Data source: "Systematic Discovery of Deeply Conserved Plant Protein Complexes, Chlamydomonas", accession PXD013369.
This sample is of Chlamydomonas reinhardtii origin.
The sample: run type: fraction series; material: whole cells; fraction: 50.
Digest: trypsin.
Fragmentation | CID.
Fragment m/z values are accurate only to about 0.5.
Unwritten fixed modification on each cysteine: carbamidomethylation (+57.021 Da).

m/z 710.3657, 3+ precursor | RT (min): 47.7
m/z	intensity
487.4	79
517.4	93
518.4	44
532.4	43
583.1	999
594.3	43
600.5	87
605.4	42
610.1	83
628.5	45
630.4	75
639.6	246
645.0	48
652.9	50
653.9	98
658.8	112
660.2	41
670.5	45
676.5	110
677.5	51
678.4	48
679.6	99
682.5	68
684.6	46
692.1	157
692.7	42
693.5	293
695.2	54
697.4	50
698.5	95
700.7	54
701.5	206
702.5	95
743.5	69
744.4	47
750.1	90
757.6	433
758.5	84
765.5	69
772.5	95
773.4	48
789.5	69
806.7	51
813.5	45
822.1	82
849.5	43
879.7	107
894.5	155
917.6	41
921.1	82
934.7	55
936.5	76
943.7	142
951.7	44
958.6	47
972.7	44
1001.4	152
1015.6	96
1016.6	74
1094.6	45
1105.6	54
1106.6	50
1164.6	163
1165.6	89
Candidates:
#1 VKGSDGSIWALGDAATIDQPK (firm, 99%)
Mods: none; Calculated monoisotopic mass: 2128.0800 Da; Precursor mass error: -2.2 ppm; Intensity explained: 27%; Backbone bonds with an ion: 9 of 20; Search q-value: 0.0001
Identified fragments:
693.5 y13++
701.5 y6
1001.4 b10
943.7 b19++
879.7 y17++ or b18++
679.6 b14++
1015.6 y10 or y20++
772.5 y7
702.5 y6 iso1
750.1 y14++
600.5 y5 or y12++
822.1 y16++ or b17++
765.5 b16++
773.4 y7 iso1
958.6 y9
951.7 y19++